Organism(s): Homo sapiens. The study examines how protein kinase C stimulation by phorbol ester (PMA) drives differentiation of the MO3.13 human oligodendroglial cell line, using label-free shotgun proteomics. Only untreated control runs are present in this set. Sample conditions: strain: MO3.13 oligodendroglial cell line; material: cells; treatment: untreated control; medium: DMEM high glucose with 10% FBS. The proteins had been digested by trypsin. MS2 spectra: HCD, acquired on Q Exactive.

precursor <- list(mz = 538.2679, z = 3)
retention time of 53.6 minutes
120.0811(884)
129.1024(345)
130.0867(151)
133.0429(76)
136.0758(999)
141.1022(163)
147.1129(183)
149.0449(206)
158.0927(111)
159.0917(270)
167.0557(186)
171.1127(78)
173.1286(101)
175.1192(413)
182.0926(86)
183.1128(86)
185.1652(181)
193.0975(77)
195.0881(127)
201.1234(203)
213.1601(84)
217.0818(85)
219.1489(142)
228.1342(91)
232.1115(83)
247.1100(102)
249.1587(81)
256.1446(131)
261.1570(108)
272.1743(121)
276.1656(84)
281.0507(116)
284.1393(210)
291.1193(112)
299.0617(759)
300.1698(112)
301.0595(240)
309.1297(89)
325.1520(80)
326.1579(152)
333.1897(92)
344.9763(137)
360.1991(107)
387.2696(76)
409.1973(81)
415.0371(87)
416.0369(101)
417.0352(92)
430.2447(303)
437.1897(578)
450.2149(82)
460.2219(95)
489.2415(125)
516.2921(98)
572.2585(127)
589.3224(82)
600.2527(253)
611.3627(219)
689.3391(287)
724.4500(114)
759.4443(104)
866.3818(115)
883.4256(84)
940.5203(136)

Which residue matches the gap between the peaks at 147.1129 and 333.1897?
Gap of 186.0768 observed, consistent with residue mass 186.0793 for tryptophan (W).

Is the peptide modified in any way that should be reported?
Negative.

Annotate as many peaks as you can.
147.1129 is y1 +K, 333.1897 is y2 +W, 430.2447 is y3 +P, 195.0881 is b2 +HG, 309.1297 is b3 +N, 437.1897 is b4 +Q, 600.2527 is b5 +Y, 129.1024 is y1-H2O, 130.0867 is y1-NH3, 883.4256 is y7-NH3, 291.1193 is b3-H2O, 409.1973 is a4, 572.2585 is a5, 136.0758 is immonium Y, 159.0917 is immonium W

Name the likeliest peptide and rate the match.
{"HGNQYIQVNEPWK": "99%"}
Probably co-isolated: KPTDGASSSNC(+57.02)VTDISHLVR/4 at m/z 536.77, with 175.1192 is y1, 387.2696 is y3, 611.3627 is y5, 724.4500 is y6, 940.5203 is y8